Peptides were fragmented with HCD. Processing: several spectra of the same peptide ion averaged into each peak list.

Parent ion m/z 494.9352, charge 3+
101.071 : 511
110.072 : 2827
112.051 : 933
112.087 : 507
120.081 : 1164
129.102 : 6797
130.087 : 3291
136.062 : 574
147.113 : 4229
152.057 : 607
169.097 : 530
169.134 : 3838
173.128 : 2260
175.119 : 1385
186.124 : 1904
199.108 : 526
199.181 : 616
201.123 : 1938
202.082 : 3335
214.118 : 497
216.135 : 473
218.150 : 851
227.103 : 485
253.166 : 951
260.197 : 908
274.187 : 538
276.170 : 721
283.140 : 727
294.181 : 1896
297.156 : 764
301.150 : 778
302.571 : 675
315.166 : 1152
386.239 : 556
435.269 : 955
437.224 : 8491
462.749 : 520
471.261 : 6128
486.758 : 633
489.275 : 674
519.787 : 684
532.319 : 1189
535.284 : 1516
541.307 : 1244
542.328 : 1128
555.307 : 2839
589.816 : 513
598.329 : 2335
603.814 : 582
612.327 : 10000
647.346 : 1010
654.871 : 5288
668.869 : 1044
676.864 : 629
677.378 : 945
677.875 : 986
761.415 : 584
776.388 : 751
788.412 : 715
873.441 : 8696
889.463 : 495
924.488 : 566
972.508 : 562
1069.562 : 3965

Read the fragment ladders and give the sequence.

With a charge of 3+, the precursor at m/z 494.9352 amounts to 1481.784 Da as a neutral molecule.

y ions in order from the C-terminus, measured from water plus a proton (19.018):
y1 175.119: +156.101 = R
y2 276.170: +101.051 = T
y4 532.319: +256.149 = a gap that could be K + Q
y5 647.346: +115.027 = D
y6 776.388: +129.042 = E
y7 873.441: +97.053 = P
y8 972.508: +99.067 = V
y9 1069.562: +97.054 = P
Last y -> MH+ (whole peptide): 413.23 = a gap that this step does not resolve

Stepping through the b ions from the N-terminus, beginning from a proton (1.007):
b2 201.123: +200.116 = a gap that could be L/I + S, or T + V
b3 315.166: +114.043 = N

The complement of y 1069.562 lies 99.07 from b 315.166: V

Together the steps give [200.116 Da]NVPVPED[256.149 Da]TR, with each open stretch written as its mass.

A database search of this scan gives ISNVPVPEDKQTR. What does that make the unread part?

200.116 Da is IS, whose residues add up to 200.116.
256.149 Da is KQ, whose residues add up to 256.154.
Calculated mass 1481.784 Da; observed 1481.784 Da.

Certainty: very high
Assignments: 101.07 -> imm. Q; 112.09 -> imm. R-17; 173.13 -> a2; 175.12 -> y1; 201.12 -> b2; 276.17 -> y2; 283.14 -> int. SNV-18; 294.18 -> int. PVP; 297.16 -> b3-18; 301.15 -> int. SNV; 315.17 -> b3; 437.22 -> y7^2; 486.76 -> y8^2; 532.32 -> y4; 535.28 -> y9^2; 647.35 -> y5; 776.39 -> y6; 873.44 -> y7; 972.51 -> y8; 1069.56 -> y9